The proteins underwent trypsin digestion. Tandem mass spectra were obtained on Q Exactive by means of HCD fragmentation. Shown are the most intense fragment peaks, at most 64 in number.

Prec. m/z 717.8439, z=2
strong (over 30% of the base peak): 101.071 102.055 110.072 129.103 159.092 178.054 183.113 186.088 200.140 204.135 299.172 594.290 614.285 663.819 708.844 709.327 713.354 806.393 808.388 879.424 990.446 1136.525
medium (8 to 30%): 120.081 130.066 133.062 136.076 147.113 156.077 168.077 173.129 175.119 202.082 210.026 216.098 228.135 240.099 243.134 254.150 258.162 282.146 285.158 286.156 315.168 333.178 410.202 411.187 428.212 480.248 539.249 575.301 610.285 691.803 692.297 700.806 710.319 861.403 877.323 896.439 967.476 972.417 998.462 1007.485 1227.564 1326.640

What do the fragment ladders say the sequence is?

The neutral mass calculated from the precursor m/z 717.8439 and charge 2+ is 1433.673 Da.

y ladder, starting at 19.018 for water plus a proton, read from the C-terminus:
y1 147.113: +128.095 = K
y2 204.135: +57.022 = G
y3 333.178: +129.043 = E
y4 480.248: +147.070 = F
y5 594.290: +114.042 = N
y7 808.388: +214.098 = a gap that may be D + V (this step gives no order)
y8 879.424: +71.036 = A
y9 1007.485: +128.061 = Q
y10 1136.525: +129.040 = E
What is left from the last y ion to MH+: 298.16 = residues not identified by this step

b ladder as read from the N-terminus, with a proton (1.007) as the base:
b2 186.088: +185.081 = a gap that may be A + N, or G + Q (this step gives no order)
b3 299.172: +113.084 = L/I
b4 428.212: +129.040 = E

From these steps alone: [185.081 Da]LEQA[214.098 Da]NFEGK. Leu and Ile weigh the same, so both are written L.

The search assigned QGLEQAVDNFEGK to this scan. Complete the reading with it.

QG weighs 185.080, for the gap of 185.081.
VD weighs 214.095, for the gap of 214.098.
Its calculated mass is 1433.679 Da, and the precursor gives 1433.673.

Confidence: high, 99%
Fragment matches: y(8) at 879.424; a(1) at 101.071; y(2) at 204.135; y(7) at 808.388; parent-H2O++ at 708.844; b(2) at 186.088; b(3) at 299.172; E immonium at 102.055; y(5) at 594.290; y(10) at 1136.525; y(1)-H2O at 129.103; b(3)-NH3 at 282.146; F immonium at 120.081; y(3)-H2O at 315.168; b(6)-NH3 at 610.285; y(9) at 1007.485; b(4)-NH3 at 411.187; y(3) at 333.178; y(6)-NH3 at 692.297; b(4)-H2O at 410.202; y(4) at 480.248; y(1) at 147.113; b(4) at 428.212; internal LE at 243.134; b(5)-NH3 at 539.249; b(2)-H2O at 168.077